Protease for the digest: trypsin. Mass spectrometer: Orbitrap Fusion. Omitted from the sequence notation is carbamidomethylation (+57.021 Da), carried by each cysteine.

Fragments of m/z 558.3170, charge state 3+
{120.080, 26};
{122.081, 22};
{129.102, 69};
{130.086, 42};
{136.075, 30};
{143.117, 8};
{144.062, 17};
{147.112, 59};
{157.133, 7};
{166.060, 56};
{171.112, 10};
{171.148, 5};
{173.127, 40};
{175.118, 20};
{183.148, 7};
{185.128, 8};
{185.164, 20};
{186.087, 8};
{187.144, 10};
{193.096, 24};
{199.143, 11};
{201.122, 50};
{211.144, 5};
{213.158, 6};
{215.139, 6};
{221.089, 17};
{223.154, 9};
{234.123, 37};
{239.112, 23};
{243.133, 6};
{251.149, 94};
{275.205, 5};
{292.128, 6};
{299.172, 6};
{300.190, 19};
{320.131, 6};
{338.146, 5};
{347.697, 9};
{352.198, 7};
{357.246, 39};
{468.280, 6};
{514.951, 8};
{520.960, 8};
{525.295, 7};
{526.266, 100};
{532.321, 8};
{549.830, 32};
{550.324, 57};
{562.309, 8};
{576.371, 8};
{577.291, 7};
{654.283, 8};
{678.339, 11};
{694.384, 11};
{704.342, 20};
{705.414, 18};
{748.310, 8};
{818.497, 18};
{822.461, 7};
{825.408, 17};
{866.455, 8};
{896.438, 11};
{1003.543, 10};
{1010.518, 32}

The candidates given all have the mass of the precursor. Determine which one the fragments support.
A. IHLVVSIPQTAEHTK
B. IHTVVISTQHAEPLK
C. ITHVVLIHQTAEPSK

Candidate B: IHTVVISTQHAEPLK.

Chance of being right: 0.99
Annotated peaks:
147.112,y1
357.246,y3
694.384,y6
347.697,y6(2+)
822.461,y7
1010.518,y9
562.309,y10(2+)
251.149,b2
352.198,b3
550.324,b5
129.102,y1-18
130.086,y1-17
468.280,y4-18
532.321,b5-18
223.154,a2
300.190,internal TVV
338.146,internal HAE